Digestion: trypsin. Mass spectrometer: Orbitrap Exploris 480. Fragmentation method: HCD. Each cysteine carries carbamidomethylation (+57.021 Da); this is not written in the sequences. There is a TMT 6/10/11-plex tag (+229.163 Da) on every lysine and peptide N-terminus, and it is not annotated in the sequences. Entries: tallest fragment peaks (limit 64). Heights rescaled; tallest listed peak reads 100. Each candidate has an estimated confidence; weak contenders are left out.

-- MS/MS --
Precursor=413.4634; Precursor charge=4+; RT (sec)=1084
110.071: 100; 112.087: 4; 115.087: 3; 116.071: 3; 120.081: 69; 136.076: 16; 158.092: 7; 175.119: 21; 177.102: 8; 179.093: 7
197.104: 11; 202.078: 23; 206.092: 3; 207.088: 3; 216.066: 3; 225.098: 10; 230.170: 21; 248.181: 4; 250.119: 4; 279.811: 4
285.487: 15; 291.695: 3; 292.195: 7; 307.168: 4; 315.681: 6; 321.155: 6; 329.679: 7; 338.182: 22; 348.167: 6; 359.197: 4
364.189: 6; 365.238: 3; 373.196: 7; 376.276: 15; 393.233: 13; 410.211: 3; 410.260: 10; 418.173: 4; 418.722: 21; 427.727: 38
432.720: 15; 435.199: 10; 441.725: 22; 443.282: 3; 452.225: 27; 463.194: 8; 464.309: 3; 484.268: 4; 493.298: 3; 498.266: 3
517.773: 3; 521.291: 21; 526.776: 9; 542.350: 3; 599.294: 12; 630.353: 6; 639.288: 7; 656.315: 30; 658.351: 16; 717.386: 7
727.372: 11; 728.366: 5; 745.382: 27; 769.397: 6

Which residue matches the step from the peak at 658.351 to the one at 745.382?
Spacing 87.031 -> serine (S), residue mass 87.032.

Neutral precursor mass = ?
Using (m/z − 1.00728) × 4, the mass is 1649.824 Da.

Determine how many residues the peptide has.
11 residues in total.

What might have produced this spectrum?
YQHSHIGFNYR - 99%

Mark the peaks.
110.071 -> imm. H; 120.081 -> imm. F; 656.315 -> y5+; 745.382 -> b4+; 452.225 -> y3+; 441.725 -> b5++; 338.182 -> y2+; 521.291 -> b2+; 175.119 -> y1+; 230.170 -> tag ion; 658.351 -> b3+; 136.076 -> imm. Y; 432.720 -> b5-H2O++; 393.233 -> b1+; 599.294 -> y4+; 197.104 -> internal HS-CO; 727.372 -> b4-H2O+; 225.098 -> internal HS; 435.199 -> y3-NH3+; 526.776 -> b7++; 329.679 -> b3++; 373.196 -> b4++; 639.288 -> y5-NH3+; 717.386 -> a4+; 158.092 -> y1-NH3+; 630.353 -> a3+; 364.189 -> b4-H2O++; 321.155 -> y2-NH3+; 769.397 -> y6+; 112.087 -> imm. R-NH3; 365.238 -> a1+; 498.266 -> b6++; 207.088 -> internal HS-H2O; 493.298 -> a2+; 517.773 -> b7-H2O++

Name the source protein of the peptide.
GDP-perosamine synthase (EU348_05020, A0A411DJP1, Chryseobacterium indologenes), residues 226 to 236.

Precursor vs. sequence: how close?
-1.3 ppm, based on a calculated m/z of 413.4639.

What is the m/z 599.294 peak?
You are looking at y4+ at m/z 599.294, which corresponds to the last 4 residues (FNYR), charge 1+.